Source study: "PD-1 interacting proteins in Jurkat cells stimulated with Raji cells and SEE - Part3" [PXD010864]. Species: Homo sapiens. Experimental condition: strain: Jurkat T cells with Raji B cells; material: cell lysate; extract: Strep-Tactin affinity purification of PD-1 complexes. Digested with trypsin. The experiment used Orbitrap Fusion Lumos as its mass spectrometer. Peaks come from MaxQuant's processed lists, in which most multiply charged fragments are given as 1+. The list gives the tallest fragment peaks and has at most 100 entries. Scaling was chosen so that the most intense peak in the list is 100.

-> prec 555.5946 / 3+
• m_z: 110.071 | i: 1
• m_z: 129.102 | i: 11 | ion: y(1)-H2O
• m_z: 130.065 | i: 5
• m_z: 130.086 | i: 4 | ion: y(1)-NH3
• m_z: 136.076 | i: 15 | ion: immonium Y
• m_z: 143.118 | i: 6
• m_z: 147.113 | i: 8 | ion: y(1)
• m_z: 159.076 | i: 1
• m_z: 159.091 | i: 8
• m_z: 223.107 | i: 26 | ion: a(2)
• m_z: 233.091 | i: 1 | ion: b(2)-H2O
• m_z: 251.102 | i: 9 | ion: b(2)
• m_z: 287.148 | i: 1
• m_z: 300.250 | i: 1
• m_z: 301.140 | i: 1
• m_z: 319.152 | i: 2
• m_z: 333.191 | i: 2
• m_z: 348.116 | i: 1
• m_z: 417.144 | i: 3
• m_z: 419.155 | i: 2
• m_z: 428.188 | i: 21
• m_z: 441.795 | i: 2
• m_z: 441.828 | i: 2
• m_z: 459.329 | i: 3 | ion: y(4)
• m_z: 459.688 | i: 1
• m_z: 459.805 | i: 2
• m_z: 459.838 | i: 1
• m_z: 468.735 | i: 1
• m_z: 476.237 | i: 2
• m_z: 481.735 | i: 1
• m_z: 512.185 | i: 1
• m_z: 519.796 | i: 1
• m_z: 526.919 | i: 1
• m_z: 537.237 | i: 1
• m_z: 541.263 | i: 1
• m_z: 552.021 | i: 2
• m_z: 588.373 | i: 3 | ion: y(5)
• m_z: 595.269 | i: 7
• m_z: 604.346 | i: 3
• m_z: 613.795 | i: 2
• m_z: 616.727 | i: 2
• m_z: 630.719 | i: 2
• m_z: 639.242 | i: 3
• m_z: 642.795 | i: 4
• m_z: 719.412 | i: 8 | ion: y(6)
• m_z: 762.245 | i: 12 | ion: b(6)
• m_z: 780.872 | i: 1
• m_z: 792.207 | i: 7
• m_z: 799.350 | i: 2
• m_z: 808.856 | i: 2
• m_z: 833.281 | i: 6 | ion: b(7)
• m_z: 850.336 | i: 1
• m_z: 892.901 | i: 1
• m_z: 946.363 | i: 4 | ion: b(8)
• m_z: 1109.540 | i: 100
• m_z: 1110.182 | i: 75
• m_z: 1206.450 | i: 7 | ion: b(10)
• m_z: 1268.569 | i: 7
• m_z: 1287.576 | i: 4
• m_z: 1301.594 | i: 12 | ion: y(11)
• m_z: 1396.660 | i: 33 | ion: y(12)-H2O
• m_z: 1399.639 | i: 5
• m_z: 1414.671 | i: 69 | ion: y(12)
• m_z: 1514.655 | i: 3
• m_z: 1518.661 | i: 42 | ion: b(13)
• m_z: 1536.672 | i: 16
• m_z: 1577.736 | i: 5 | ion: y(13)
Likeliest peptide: SYLNMDAIMEAIKK and a calcium ion in place of two protons (+37.947 Da), position not fixed by the fragments
Chance of being right: 90%
Species: Homo sapiens
Measured neutral mass: 1663.762 Da